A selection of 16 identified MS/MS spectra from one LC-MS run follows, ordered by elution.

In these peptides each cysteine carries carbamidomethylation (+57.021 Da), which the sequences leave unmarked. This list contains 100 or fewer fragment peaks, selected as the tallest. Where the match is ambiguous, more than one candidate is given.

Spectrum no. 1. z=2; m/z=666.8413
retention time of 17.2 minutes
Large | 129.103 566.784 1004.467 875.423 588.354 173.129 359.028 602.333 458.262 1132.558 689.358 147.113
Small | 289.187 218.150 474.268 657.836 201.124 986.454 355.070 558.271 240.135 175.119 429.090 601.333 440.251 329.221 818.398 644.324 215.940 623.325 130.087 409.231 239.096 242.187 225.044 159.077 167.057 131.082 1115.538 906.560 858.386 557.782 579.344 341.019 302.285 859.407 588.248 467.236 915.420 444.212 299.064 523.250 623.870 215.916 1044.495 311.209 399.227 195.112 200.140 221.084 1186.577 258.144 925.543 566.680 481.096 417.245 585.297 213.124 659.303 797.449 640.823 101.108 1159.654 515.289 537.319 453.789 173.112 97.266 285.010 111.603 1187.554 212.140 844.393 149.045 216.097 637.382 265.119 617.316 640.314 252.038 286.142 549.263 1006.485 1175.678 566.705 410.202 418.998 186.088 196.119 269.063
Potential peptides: {"SLKEGESQGQAAK": "99%"}
Calculated monoisotopic mass: 1331.6681 Da | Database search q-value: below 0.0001 | From protein: Uncharacterized protein (Esi_0037_0130, D8LLR8) | Protein's organism: Ectocarpus siliculosus | Measured neutral mass: 1331.668 Da | Order not shown by the fragments: none
Fragment matches:
* 129.103 = y(1)-H2O
* 566.784 = y(11)++
* 1004.467 = y(10)
* 875.423 = y(9)
* 173.129 = a(2)
* 602.333 = y(6)
* 458.262 = b(4)
* 1132.558 = y(11)
* 689.358 = y(7)
* 147.113 = y(1)
* 289.187 = y(3)
* 218.150 = y(2)
* 474.268 = y(5)
* 657.836 = parent-H2O++
* 201.124 = b(2)
* 986.454 = y(10)-H2O
* 558.271 = b(11)++
* 240.135 = internal-KE-H2O
* 440.251 = b(4)-H2O
* 329.221 = b(3)
* 818.398 = y(8)
* 644.324 = b(6)
* 623.325 = y(12)++
* 130.087 = y(1)-NH3
* 242.187 = internal-LK
* 1115.538 = b(11)
* 557.782 = y(11)-H2O++
* 859.407 = b(8)
* 444.212 = internal-KEGE
* 1044.495 = b(10)
* 311.209 = b(3)-H2O
* 200.140 = y(2)-H2O
* 1186.577 = b(12)
* 258.144 = internal-KE
* 417.245 = y(4)
* 585.297 = y(6)-NH3
* 101.108 = imm K
* 515.289 = b(5)
* 216.097 = internal-SQ
* 549.263 = b(11)-H2O++
* 186.088 = internal-QG

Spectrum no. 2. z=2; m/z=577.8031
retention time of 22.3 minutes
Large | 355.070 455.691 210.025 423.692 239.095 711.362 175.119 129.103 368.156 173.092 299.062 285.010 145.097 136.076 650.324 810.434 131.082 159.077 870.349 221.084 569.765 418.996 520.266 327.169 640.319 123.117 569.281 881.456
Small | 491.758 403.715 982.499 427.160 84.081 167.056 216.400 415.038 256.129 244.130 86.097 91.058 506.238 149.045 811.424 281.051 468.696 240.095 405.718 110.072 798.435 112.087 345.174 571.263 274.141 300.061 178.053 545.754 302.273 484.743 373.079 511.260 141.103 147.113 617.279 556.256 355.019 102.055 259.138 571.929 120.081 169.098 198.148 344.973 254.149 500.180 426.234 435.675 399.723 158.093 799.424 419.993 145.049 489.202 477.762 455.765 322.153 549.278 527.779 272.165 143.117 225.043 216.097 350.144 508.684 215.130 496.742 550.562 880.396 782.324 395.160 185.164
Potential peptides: {"TATAVAYCK[Methyl]R": "99%"}
Calculated monoisotopic mass: 1153.5914 Da | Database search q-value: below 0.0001 | From protein: 40S ribosomal protein S16 (Esi_0188_0002, D7FPA4) | Protein's organism: Ectocarpus siliculosus | Measured neutral mass: 1153.592 Da | Order not shown by the fragments: T1-A2, Y7-K9
Fragment matches:
* 711.362 = y(5)
* 175.119 = y(1)
* 173.092 = b(2)
* 145.097 = a(2)
* 136.076 = imm Y
* 810.434 = y(6)
* 327.169 = b(4)-H2O
* 640.319 = y(4)
* 569.281 = parent-NH3++
* 881.456 = y(7)
* 491.758 = y(8)++
* 982.499 = y(8)
* 256.129 = b(3)-H2O
* 244.130 = internal-ATA
* 405.718 = y(6)++
* 112.087 = imm R-NH3
* 345.174 = b(4)
* 274.141 = b(3)
* 426.234 = b(5)-H2O
* 158.093 = y(1)-NH3

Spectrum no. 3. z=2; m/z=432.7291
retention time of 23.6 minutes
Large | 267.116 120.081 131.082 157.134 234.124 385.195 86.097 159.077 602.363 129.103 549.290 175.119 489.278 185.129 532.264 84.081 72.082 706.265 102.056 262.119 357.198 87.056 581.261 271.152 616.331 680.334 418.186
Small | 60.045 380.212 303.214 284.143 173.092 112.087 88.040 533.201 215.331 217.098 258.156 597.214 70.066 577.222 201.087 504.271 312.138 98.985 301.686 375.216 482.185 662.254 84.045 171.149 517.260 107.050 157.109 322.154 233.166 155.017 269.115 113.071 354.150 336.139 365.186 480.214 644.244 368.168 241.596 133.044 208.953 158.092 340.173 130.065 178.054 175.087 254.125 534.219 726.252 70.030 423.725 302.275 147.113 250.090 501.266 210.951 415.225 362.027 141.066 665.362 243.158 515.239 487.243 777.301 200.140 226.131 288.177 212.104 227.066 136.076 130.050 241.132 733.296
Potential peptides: {"AIVTDM[Oxidation]AK": "90%"}
Calculated monoisotopic mass: 863.4423 Da | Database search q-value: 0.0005 | From protein: NAD(P)-binding domain-containing protein (Esi_0120_0054, D7FIH3) | Protein's organism: Ectocarpus siliculosus | Measured neutral mass: 863.444 Da | Order not shown by the fragments: A1-I2, M6-A7
Fragment matches:
* 157.134 = a(2)
* 86.097 = imm L/I
* 129.103 = y(1)-H2O
* 185.129 = b(2)
* 84.081 = imm K-NH3
* 72.082 = imm V
* 581.261 = y(5)
* 616.331 = y(6)-CH4SO
* 680.334 = y(6)
* 88.040 = imm D
* 517.260 = y(5)-CH4SO
* 365.186 = y(3)
* 480.214 = y(4)
* 423.725 = parent-H2O++
* 147.113 = y(1)
* 200.140 = y(2)-H2O

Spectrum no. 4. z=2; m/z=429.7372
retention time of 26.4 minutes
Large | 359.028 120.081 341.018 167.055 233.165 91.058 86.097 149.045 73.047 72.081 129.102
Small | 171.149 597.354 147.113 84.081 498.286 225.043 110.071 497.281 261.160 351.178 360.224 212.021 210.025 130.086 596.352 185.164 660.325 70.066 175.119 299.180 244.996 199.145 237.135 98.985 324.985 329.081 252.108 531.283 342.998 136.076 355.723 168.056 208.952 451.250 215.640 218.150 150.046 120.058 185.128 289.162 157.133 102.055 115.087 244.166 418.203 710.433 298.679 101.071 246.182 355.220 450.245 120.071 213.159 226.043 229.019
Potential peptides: {"VVEIENR": "90%"}
Calculated monoisotopic mass: 857.4607 Da | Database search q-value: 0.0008 | From protein: indole-3-glycerol-phosphate synthase (IGPS, D8LBG8) | Protein's organism: Ectocarpus siliculosus | Measured neutral mass: 857.460 Da | Order not shown by the fragments: none
Fragment matches:
* 86.097 = imm L/I
* 72.081 = imm V
* 171.149 = a(2)
* 660.325 = y(5)
* 175.119 = y(1)
* 199.145 = b(2)
* 531.283 = y(4)
* 289.162 = y(2)
* 102.055 = imm E
* 418.203 = y(3)

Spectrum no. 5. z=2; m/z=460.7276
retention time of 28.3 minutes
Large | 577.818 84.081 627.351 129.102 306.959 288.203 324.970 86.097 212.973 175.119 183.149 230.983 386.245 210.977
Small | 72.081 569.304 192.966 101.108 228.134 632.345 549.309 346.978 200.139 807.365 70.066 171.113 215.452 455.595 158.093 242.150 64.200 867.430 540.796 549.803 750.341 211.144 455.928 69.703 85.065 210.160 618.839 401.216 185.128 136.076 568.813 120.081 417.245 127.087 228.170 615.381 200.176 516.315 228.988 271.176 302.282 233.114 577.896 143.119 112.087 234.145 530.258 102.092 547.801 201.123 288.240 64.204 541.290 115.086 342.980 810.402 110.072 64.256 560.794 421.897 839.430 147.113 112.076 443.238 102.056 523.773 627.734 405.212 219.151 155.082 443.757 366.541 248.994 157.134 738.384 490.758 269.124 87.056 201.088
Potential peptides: {"IGGYEPER": "90%"}
Calculated monoisotopic mass: 919.4399 Da | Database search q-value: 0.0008 | From protein: serine--tRNA ligase (Esi_0243_0011, D7FT02) | Protein's organism: Ectocarpus siliculosus | Measured neutral mass: 919.441 Da | Order not shown by the fragments: P6-E7
Fragment matches:
* 86.097 = imm L/I
* 175.119 = y(1)
* 228.134 = b(3)
* 200.139 = a(3)
* 807.365 = y(7)
* 70.066 = imm P
* 171.113 = b(2)
* 158.093 = y(1)-NH3
* 750.341 = y(6)
* 401.216 = y(3)
* 136.076 = imm Y
* 143.119 = a(2)
* 112.087 = imm R-NH3
* 530.258 = y(4)
* 102.056 = imm E

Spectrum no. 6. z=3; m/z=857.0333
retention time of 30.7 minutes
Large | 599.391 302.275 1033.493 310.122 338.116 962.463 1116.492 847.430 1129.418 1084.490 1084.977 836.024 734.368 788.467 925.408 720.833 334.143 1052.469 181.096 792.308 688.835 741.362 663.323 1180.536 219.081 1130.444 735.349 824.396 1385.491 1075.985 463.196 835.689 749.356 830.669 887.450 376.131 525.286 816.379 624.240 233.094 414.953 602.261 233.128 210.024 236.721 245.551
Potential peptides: {"YCTNM[Oxidation]EK[Methyl]GDPYM[Oxidation]ADIANNCKK": "90%"}
Calculated monoisotopic mass: 2568.0753 Da | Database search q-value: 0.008 | From protein: Photosystem II 11 kDa protein (PSB, D8LJ72) | Protein's organism: Ectocarpus siliculosus | Measured neutral mass: 2568.078 Da | Order not shown by the fragments: Y1-D9, P10-Y11, N17-K21
Fragment matches:
* 1033.493 = y(9)
* 962.463 = y(8)
* 847.430 = y(7)
* 1129.418 = b(9)
* 836.024 = parent-CH4SO+++ iso1
* 734.368 = y(6)
* 720.833 = y(12)++
* 663.323 = y(5)
* 1180.536 = y(10)
* 835.689 = parent-CH4SO+++

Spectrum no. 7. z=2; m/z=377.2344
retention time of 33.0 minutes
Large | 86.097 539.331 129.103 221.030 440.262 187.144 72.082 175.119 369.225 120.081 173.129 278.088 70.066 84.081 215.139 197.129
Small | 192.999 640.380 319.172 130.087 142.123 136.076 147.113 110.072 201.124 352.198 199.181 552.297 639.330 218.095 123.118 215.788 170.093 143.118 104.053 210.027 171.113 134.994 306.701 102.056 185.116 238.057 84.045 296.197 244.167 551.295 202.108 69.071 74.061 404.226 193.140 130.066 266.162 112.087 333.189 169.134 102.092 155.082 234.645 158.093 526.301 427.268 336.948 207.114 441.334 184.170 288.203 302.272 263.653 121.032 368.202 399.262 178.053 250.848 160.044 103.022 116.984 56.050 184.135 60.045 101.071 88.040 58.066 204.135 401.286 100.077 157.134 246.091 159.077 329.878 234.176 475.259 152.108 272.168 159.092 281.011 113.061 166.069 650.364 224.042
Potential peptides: {"ITVAPPR": "99%"}
Calculated monoisotopic mass: 752.4545 Da | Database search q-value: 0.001 | Measured neutral mass: 752.454 Da | Order not shown by the fragments: none
Fragment matches:
* 86.097 = imm L/I
* 539.331 = y(5)
* 440.262 = y(4)
* 187.144 = a(2)
* 72.082 = imm V
* 175.119 = y(1)
* 369.225 = y(3)
* 173.129 = internal-TV-CO
* 70.066 = imm P
* 215.139 = b(2)
* 197.129 = b(2)-H2O
* 640.380 = y(6)
* 201.124 = internal-TV
* 352.198 = y(3)-NH3
* 143.118 = internal-VA-CO
* 171.113 = internal-VA
* 296.197 = b(3)-H2O
* 74.061 = imm T
* 112.087 = imm R-NH3
* 158.093 = y(1)-NH3

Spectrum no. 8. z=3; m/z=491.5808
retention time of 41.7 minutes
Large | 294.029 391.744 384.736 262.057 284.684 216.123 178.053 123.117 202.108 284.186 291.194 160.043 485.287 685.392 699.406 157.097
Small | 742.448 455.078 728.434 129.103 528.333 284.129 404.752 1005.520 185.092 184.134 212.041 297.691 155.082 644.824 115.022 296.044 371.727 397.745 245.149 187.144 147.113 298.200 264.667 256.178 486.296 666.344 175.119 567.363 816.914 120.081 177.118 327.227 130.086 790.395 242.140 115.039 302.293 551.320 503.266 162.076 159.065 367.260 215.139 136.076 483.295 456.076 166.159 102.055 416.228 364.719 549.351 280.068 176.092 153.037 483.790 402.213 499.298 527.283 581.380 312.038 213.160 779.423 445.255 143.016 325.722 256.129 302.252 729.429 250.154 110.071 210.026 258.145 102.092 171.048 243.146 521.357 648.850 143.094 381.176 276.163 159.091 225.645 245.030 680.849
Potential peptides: {"SPPGEPEIDFKEK": "90%"}
Calculated monoisotopic mass: 1471.7195 Da | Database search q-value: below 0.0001 | From protein: DUF1279 domain-containing protein (Esi_0264_0026, D8LJS4) | Protein's organism: Ectocarpus siliculosus | Measured neutral mass: 1471.721 Da | Order not shown by the fragments: S1-P2, P3-E5, P6-E7, F10-E12
Fragment matches:
* 157.097 = a(2)
* 129.103 = y(1)-H2O
* 1005.520 = y(8)
* 185.092 = b(2)
* 644.824 = y(11)++
* 147.113 = y(1)
* 666.344 = y(5)
* 120.081 = imm F
* 130.086 = y(1)-NH3
* 551.320 = y(4)
* 503.266 = y(8)++
* 102.055 = imm E
* 779.423 = y(6)
* 258.145 = y(2)-H2O
* 276.163 = y(4)++

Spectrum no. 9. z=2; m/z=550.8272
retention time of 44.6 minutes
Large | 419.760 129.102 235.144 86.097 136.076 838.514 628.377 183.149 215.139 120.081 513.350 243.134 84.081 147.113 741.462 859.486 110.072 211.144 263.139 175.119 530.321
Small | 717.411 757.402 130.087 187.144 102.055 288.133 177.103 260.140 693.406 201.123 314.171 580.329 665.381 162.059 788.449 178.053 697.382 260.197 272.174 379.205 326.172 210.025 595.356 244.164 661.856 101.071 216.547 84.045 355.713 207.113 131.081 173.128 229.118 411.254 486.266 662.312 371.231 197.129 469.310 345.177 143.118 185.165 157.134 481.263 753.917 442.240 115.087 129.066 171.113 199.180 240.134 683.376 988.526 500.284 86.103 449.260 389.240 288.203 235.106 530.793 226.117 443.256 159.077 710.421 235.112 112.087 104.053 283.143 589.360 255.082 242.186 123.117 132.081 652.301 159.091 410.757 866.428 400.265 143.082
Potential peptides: {"YVPLDLRPK": "99%"}
Calculated monoisotopic mass: 1099.6390 Da | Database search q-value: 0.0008 | From protein: Ribosomal protein L35, isoform CRA_b (Esi_0026_0025, D8LJI2) | Protein's organism: Ectocarpus siliculosus | Measured neutral mass: 1099.640 Da | Order not shown by the fragments: Y1-V2
Fragment matches:
* 419.760 = y(7)++
* 129.102 = y(1)-H2O
* 235.144 = a(2)
* 86.097 = imm L/I
* 136.076 = imm Y
* 838.514 = y(7)
* 628.377 = y(5)
* 183.149 = internal-PL-CO
* 513.350 = y(4)
* 84.081 = imm K-NH3
* 147.113 = y(1)
* 741.462 = y(6)
* 211.144 = internal-PL
* 263.139 = b(2)
* 130.087 = y(1)-NH3
* 201.123 = internal-LD-CO
* 326.172 = internal-PLD
* 595.356 = internal-PLDLR
* 244.164 = y(2)
* 229.118 = internal-LD
* 371.231 = y(6)++
* 197.129 = internal-VP
* 683.376 = b(6)-H2O
* 112.087 = imm R-NH3
* 410.757 = y(7)-H2O++
* 400.265 = y(3)

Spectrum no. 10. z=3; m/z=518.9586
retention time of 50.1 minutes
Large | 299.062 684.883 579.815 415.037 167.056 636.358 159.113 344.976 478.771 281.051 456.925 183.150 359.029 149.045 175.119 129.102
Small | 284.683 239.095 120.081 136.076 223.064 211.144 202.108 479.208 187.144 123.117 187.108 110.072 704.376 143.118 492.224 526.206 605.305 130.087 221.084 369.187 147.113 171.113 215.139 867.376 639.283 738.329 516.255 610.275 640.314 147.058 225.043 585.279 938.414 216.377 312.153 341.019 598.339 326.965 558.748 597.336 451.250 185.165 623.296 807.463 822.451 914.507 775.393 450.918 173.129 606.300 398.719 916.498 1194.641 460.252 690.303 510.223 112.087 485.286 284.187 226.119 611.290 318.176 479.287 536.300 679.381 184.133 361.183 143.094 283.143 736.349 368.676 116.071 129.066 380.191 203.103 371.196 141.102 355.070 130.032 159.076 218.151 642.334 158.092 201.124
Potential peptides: {"SVPLSDRVQLVADR": "99%"}
Calculated monoisotopic mass: 1553.8526 Da | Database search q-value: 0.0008 | From protein: magnesium chelatase (CHLH1, D7FW04) | Protein's organism: Ectocarpus siliculosus | Measured neutral mass: 1553.854 Da | Order not shown by the fragments: S1-V2, D6-L10, A12-D13
Fragment matches:
* 684.883 = y(12)++
* 579.815 = y(10)++
* 636.358 = y(11)++
* 159.113 = a(2)
* 456.925 = y(12)+++
* 175.119 = y(1)
* 187.108 = b(2)
* 460.252 = y(4)
* 112.087 = imm R-NH3
* 536.300 = y(9)++
* 361.183 = y(3)
* 158.092 = y(1)-NH3

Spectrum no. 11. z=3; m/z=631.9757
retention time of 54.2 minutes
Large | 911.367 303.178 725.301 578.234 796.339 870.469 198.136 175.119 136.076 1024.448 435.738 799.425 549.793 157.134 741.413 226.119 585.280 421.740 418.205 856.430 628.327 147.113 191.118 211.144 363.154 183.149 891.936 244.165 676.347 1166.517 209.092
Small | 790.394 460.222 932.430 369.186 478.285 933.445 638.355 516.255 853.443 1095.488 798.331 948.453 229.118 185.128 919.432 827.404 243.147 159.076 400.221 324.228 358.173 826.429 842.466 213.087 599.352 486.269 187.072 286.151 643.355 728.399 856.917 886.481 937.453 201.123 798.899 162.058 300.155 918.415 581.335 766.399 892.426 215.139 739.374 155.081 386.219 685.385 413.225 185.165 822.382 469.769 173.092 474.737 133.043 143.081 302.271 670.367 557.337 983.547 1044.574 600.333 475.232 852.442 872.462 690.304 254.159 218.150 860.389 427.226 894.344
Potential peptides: {"NKDKIEAAIDAFCDQR": "99%"}
Calculated monoisotopic mass: 1892.9051 Da | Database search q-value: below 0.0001 | From protein: Mesencephalic astrocyte-derived neurotrophic factor homolog (Esi_0099_0090, D8LUC3) | Protein's organism: Ectocarpus siliculosus | Measured neutral mass: 1892.905 Da | Order not shown by the fragments: N1-K2
Fragment matches:
* 911.367 = y(7)
* 303.178 = y(2)
* 725.301 = y(5)
* 578.234 = y(4)
* 796.339 = y(6)
* 870.469 = b(8)
* 175.119 = y(1)
* 1024.448 = y(8)
* 435.738 = b(8)++
* 799.425 = b(7)
* 549.793 = b(10)++
* 157.134 = internal-AI-CO
* 226.119 = b(2)-NH3
* 418.205 = y(3)
* 363.154 = y(5)++
* 1166.517 = y(10)
* 853.443 = b(8)-NH3
* 1095.488 = y(9)
* 229.118 = internal-ID
* 185.128 = internal-AI
* 243.147 = b(2)
* 159.076 = internal-DA-CO
* 400.221 = b(7)++
* 358.173 = b(3)
* 599.352 = b(5)
* 486.269 = b(4)
* 187.072 = internal-DA
* 286.151 = y(2)-NH3
* 728.399 = b(6)
* 201.123 = internal-ID-CO
* 300.155 = internal-AID
* 581.335 = b(5)-H2O
* 133.043 = imm C(cam)
* 143.081 = internal-AA
* 983.547 = b(9)
* 427.226 = b(8)-NH3++
* 894.344 = y(7)-NH3

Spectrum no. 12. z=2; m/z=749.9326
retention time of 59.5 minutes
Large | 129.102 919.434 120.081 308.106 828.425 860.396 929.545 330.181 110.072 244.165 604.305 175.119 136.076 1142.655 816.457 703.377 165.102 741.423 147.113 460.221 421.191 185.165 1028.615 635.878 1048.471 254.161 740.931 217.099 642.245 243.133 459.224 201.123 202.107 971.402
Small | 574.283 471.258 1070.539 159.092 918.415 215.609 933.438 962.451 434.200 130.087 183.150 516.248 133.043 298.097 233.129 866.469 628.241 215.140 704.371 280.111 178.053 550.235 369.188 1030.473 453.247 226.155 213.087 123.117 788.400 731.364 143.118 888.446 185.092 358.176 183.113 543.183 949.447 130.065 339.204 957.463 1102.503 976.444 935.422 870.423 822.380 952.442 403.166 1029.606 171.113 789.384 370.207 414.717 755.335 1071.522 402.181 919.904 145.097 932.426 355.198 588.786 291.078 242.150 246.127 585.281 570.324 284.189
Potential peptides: {"EVKNVLLVGLSGDR": "99%"}
Calculated monoisotopic mass: 1497.8515 Da | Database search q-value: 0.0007 | From protein: ATP synthase gamma chain, chloroplastic (ATP, D8LBF0) | Protein's organism: Ectocarpus siliculosus | Measured neutral mass: 1497.851 Da | Order not shown by the fragments: E1-V2, G9-L10, S11-D13
Fragment matches:
* 929.545 = y(9)
* 604.305 = y(6)
* 175.119 = y(1)
* 1142.655 = y(11)
* 816.457 = y(8)
* 703.377 = y(7)
* 741.423 = parent-NH3++
* 1028.615 = y(10)
* 635.878 = y(12)++
* 740.931 = parent-H2O++
* 201.123 = a(2)
* 471.258 = b(4)
* 434.200 = y(4)
* 453.247 = b(4)-H2O
* 339.204 = b(3)-H2O
* 570.324 = b(5)

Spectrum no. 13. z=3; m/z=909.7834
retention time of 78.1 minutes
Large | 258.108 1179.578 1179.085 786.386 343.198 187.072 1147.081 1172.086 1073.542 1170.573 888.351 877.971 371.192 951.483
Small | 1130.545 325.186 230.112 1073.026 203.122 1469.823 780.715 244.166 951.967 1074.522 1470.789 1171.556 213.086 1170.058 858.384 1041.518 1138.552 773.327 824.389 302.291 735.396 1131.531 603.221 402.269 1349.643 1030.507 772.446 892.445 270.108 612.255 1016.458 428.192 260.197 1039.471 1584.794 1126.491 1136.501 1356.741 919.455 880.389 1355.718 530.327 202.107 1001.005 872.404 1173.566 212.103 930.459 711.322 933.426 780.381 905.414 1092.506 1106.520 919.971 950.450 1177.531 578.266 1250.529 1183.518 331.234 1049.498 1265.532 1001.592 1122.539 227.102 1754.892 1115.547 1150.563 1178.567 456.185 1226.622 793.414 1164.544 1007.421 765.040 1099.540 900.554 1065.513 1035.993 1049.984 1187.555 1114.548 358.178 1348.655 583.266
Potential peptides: {"ADAIPDGWM[Oxidation]GLDNGPEATKEIQAALK": "99%"}
Calculated monoisotopic mass: 2726.3221 Da | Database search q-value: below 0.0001 | From protein: Phosphoglycerate kinase (Esi_0151_0005, D8LFP9) | Protein's organism: Ectocarpus siliculosus | Measured neutral mass: 2726.328 Da | Order not shown by the fragments: A1-D2, G7-W8, G10-L11, N13-A17, E20-I21, L25-K26
Fragment matches:
* 258.108 = b(3)
* 1179.578 = y(22)++ iso1
* 1179.085 = y(22)++
* 343.198 = a(4)
* 187.072 = b(2)
* 1147.081 = y(22)-CH4SO++
* 1170.573 = y(22)-NH3++
* 877.971 = y(17)++
* 371.192 = b(4)
* 951.483 = y(18)++
* 1130.545 = y(21)++
* 230.112 = a(3)
* 1073.026 = y(20)++
* 1469.823 = y(14)
* 1170.058 = y(22)-H2O++
* 735.396 = y(14)++
* 603.221 = internal-PDGWM[Oxidation]
* 402.269 = y(4)
* 772.446 = y(7)
* 270.108 = internal-PDG
* 260.197 = y(2)
* 1584.794 = y(15)
* 530.327 = y(5)
* 331.234 = y(3)
* 1001.592 = y(9)
* 456.185 = internal-PDGW
* 1226.622 = y(23)-H2O++
* 900.554 = y(8)
* 1035.993 = y(19)-NH3++
* 583.266 = b(6)

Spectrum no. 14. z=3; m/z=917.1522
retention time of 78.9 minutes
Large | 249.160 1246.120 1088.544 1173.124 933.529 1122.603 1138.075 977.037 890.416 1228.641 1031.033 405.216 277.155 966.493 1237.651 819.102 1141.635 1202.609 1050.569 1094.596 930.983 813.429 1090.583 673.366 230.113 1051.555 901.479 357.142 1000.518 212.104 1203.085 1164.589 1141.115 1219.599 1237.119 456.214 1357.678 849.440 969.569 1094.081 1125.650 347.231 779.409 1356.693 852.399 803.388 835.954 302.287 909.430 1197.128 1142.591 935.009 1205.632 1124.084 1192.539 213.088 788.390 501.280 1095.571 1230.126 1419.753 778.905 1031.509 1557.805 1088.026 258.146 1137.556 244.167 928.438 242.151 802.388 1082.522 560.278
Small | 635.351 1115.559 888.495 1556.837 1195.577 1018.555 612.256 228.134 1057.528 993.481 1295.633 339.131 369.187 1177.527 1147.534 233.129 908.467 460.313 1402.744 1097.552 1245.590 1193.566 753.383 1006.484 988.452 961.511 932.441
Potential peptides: {"YIQTGSFSPVLHFM[Oxidation]GVSALTHLSIK": "99%"}
Calculated monoisotopic mass: 2748.4309 Da | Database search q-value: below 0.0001 | From protein: Uncharacterized protein (Esi_0035_0076, D7FYU4) | Protein's organism: Ectocarpus siliculosus | Measured neutral mass: 2748.435 Da | Order not shown by the fragments: Y1-I2, P9-L11, F13-M14, G15-V16, S17-H21, S23-K25
Fragment matches:
* 249.160 = a(2)
* 1173.124 = y(22)++
* 933.529 = y(17)++
* 1122.603 = y(21)++
* 977.037 = y(18)++
* 1228.641 = y(23)-NH3++
* 405.216 = b(3)
* 277.155 = b(2)
* 1050.569 = y(19)++
* 1164.589 = y(22)-NH3++
* 1141.115 = y(22)-CH4SO++
* 1237.119 = b(23)-NH3++
* 969.569 = y(9)
* 1094.081 = y(20)++
* 1125.650 = y(11)
* 347.231 = y(3)
* 779.409 = y(14)++ iso1
* 1419.753 = y(13)
* 778.905 = y(14)++
* 258.146 = internal-VSA
* 1556.837 = y(14)
* 460.313 = y(4)
* 1402.744 = y(13)-NH3

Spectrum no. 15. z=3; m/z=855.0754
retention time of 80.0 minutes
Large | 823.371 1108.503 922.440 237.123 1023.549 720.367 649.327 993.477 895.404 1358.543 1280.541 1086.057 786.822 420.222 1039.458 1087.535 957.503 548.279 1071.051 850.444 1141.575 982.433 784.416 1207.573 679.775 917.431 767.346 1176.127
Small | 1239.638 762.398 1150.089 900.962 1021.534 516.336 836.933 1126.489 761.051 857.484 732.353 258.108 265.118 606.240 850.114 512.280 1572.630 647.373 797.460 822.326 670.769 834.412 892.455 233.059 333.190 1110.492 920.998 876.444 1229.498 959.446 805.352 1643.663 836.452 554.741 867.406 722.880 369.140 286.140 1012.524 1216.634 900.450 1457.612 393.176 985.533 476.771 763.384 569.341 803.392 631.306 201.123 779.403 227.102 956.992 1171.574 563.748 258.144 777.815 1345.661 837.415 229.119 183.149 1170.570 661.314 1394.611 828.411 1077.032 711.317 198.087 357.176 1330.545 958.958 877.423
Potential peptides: {"RVFIMDNCEDLM[Oxidation]PEYLQFVK": "90%"}
Calculated monoisotopic mass: 2562.1957 Da | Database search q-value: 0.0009 | From protein: Heat shock protein 90 (HSP2, D7FJU9) | Protein's organism: Ectocarpus siliculosus | Measured neutral mass: 2562.204 Da | Order not shown by the fragments: R1-I4, C8-D10, P13-E14, Y15-K20
Fragment matches:
* 1023.549 = y(8)
* 1280.541 = b(10)
* 762.398 = b(6)
* 516.336 = b(4)
* 512.280 = y(8)++
* 647.373 = b(5)
* 797.460 = y(6)
* 876.444 = b(7)
* 1171.574 = y(9) iso1
* 1170.570 = y(9)

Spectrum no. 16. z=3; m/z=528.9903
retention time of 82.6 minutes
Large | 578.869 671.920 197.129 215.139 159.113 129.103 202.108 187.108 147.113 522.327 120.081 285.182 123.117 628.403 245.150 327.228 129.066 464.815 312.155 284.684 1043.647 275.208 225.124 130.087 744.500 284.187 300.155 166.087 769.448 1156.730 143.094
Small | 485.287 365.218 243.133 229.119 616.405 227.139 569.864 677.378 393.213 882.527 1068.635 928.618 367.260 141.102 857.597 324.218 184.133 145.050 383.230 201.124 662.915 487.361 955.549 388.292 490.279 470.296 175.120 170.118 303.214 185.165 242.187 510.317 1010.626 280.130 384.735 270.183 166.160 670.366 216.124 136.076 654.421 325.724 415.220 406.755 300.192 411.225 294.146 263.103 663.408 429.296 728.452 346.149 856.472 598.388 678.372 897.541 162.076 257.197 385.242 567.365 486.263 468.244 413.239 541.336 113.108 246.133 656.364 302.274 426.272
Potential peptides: {"EISVLDALKEVLKK": "99%"}
Calculated monoisotopic mass: 1583.9498 Da | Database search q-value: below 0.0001 | From protein: 40S ribosomal protein S12 (Esi_0108_0011, D7FHF7) | Protein's organism: Ectocarpus siliculosus | Measured neutral mass: 1583.949 Da | Order not shown by the fragments: E1-I2
Fragment matches:
* 578.869 = y(10)++
* 671.920 = y(12)++
* 215.139 = a(2)
* 159.113 = internal-SV-CO
* 129.103 = y(1)-H2O
* 187.108 = internal-SV
* 147.113 = y(1)
* 522.327 = y(9)++
* 628.403 = y(11)++
* 464.815 = y(8)++
* 312.155 = b(3)-H2O
* 1043.647 = y(9)
* 275.208 = y(2)
* 225.124 = b(2)-H2O
* 130.087 = y(1)-NH3
* 744.500 = y(6)
* 300.155 = internal-LDA
* 1156.730 = y(10)
* 485.287 = b(9)++
* 243.133 = b(2)
* 229.119 = internal-LD
* 616.405 = y(5)
* 569.864 = y(10)-H2O++
* 928.618 = y(8)
* 201.124 = internal-IS
* 662.915 = y(12)-H2O++
* 487.361 = y(4)
* 388.292 = y(3)
* 470.296 = internal-LKEV
* 242.187 = internal-LK
* 415.220 = internal-SVLD
* 300.192 = y(5)-NH3++
* 411.225 = b(4)-H2O
* 663.408 = y(12)-NH3++
* 429.296 = y(7)++
* 598.388 = y(5)-H2O
* 257.197 = y(2)-H2O
* 413.239 = internal-LDAL

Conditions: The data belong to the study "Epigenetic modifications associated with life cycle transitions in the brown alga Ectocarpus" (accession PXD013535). Organism: Ectocarpus siliculosus. The sample: strain: Ec32; material: histones from isolated nuclei; extract: acid-extracted histones, SDS-PAGE gel band, protease digest. Protein digestion was performed with trypsin. Spectra from Q Exactive HF-X, fragmentation method HCD.